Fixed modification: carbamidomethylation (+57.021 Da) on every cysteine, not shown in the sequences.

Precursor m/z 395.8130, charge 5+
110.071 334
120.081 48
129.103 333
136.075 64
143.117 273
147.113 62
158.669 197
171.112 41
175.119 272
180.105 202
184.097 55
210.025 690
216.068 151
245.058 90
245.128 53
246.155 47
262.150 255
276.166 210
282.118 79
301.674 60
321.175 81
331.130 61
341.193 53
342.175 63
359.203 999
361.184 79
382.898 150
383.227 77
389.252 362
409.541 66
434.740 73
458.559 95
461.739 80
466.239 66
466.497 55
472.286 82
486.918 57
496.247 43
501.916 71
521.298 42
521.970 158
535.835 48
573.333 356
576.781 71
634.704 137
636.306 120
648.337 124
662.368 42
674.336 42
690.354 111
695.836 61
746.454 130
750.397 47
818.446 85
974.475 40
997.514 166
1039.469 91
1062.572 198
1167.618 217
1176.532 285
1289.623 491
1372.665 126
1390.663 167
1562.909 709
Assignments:
mz,ion
175.119,y1
262.150,y2
359.203,y3
180.105,y3^2
472.286,y4
573.333,y5
576.781,b10^2
1289.623,b11
501.916,b13^3
341.193,y3-H2O
342.175,y3-NH3
636.306,b11-H2O^2
110.071,imm. H
Sequence: ISDLHRESVDHLTIPSR
Confidence: 90%
PTMs: none; Molecular formula: C84H139N27O28; Calculated mass: 1974.0283 Da; Precursor error: +0.2 ppm; Intensity explained: 33%; Cleavages seen: 7 of 16; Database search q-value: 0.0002; Taxon: Homo sapiens; Residues the ladder does not order: I1-D10

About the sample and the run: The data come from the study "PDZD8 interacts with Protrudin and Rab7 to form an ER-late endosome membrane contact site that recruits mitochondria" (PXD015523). Taxon: Homo sapiens. The sample: strain: HCT116; material: cells; treatment: DSP crosslinking; extract: immunoprecipitation, on-bead tryptic digest. The proteins were cleaved with trypsin. Instrument | Q Exactive Plus. Multiply charged fragments may be listed at their singly charged m/z, since the data were charge-deconvoluted.